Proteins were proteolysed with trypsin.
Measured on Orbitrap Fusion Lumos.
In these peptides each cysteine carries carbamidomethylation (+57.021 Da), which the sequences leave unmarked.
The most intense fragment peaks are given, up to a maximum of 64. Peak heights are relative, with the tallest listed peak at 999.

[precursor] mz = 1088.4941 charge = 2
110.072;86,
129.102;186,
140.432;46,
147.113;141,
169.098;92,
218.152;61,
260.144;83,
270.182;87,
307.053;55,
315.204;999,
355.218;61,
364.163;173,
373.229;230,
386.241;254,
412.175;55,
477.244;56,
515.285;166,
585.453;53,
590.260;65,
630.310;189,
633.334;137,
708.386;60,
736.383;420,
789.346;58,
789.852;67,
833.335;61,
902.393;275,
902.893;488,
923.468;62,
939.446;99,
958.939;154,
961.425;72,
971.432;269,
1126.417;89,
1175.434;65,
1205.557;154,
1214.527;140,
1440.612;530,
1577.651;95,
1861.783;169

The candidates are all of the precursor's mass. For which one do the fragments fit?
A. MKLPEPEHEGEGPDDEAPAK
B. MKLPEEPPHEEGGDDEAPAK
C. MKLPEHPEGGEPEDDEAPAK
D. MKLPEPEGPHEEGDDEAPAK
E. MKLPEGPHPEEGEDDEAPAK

C fits best.

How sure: 99%
Marked peaks: y1 (147.113), y2 (218.152), y3 (315.204), y4 (386.241), y5 (515.285), y6 (630.310), y9 (971.432), y12 (1214.527), y14 (1440.612), y15 (1577.651), y15++ (789.346), y17++ (902.393), y18++ (958.939), b2 (260.144), b3 (373.229), b6 (736.383), b11 (1205.557), b17 (1861.783), y1-H2O (129.102), b3-H2O (355.218), a6 (708.386), internal-AP (169.098), internal-PEH (364.163), internal-LPEH (477.244), internal-PEHPE (590.260), Imm-H (110.072), y15++ M+1 (789.852), y17++ M+1 (902.893)